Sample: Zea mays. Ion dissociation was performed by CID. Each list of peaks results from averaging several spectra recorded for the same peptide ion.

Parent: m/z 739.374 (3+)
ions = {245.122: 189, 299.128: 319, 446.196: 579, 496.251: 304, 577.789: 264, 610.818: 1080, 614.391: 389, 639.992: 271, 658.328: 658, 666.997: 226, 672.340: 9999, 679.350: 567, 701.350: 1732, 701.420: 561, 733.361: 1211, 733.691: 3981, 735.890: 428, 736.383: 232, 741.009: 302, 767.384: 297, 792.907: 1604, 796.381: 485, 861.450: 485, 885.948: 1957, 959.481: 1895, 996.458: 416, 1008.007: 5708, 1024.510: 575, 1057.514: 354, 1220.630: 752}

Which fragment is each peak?
y16+++ = 672.340; y16++ = 1008.007; p-NH3+++ = 733.691; y14++ = 885.948; y15++ = 959.481; y17+++ = 701.350; y13++ = 792.907; p-H2O+++ = 733.361; y10++ = 610.818; y10 = 1220.630; internal PFWNI = 658.328; b4 = 446.196; y8 = 1024.510; y11++ = 679.350; y6 = 701.420; y7 = 861.450; y12++ = 735.890; b8 = 996.458; y5 = 614.391; b3 = 299.128; y15+++ = 639.992; y12++ M+1 = 736.383; internal PF = 245.122

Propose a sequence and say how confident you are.
NSPFWNIHPVYC(+57.02)SQVLVR, 0.99